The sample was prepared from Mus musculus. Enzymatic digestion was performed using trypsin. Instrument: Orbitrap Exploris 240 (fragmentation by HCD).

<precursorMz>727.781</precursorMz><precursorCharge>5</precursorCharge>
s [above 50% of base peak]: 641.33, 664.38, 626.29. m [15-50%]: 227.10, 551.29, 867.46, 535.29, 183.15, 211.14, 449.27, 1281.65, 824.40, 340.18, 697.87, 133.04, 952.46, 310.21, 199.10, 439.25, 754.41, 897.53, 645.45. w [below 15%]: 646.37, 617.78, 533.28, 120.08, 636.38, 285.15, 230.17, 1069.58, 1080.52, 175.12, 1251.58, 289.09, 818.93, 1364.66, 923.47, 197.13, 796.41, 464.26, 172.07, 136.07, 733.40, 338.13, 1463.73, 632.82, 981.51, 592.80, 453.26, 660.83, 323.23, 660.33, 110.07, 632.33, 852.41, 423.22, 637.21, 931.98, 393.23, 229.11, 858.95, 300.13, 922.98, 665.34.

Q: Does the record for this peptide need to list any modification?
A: Yes. Modification entry: a TMT 6/10/11-plex tag on the N-terminus, carbamidomethylation on C5 and a TMT 6/10/11-plex tag on K27.

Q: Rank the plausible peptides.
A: (tmt)-YASIC(cam)QQNGIVPIVEPEILPDGDHDLK(tmt)R, probability 0.99

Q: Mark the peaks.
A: Imm-H 110.07 | Imm-C(cam) 133.04 | Imm-Y 136.07 | int NG 172.07 | y(1) 175.12 | int PI-CO 183.15 | int VP 197.13 | int EP-CO 199.10 | int PI 211.14 | int EP 227.10 | int VE 229.11 | cleaved tag 230.17 | int NGI 285.15 | int C(cam)Q 289.09 | int QNG 300.13 | int IVP 310.21 | y(3)^2+ 323.23 | int PEI 340.18 | b(1) 393.23 | int PIVE 439.25 | y(5)^2+ 449.27 | int PEIL 453.26 | b(2) 464.26 | b(3)-H2O 533.28 | y(7)^2+ 535.29 | b(3) 551.29 | y(8)^2+ 592.80 | y(9)-H2O^2+ 632.33 | y(9)-NH3^2+ 632.82 | a(4) 636.38 | int PDGDHD 637.21 | y(9)^2+ 641.33 | y(3) 645.45 | b(4)-H2O 646.37 | b(4) 664.38 | int PIVEPE 665.34 | y(10)^2+ 697.87 | y(11)^2+ 754.41 | a(5) 796.41 | y(12)^2+ 818.93 | b(5) 824.40 | y(13)-NH3^2+ 858.95 | y(13)^2+ 867.46 | y(5) 897.53 | y(14)-H2O^2+ 922.98 | y(14)-NH3^2+ 923.47 | y(14)^2+ 931.98 | b(6) 952.46 | y(15)^2+ 981.51 | y(7) 1069.58 | b(7) 1080.52 | b(9) 1251.58 | y(9) 1281.65 | b(10) 1364.66 | b(11) 1463.73

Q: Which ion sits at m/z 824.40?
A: For m/z 824.40, the assignment is b(5): the first 5 residues (YASIC), charge 1+.

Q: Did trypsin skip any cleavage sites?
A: Cleavage was missed after K27, for a total of 1.

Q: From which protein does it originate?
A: Fructose-bisphosphate aldolase C (Aldoc, P05063), residues 174 to 201; the same sequence is also encoded elsewhere (other genes: 1).

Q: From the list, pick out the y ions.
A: y1, y3, y5, y7, y8, y9, y10, y11, y12, y13, y14 and y15.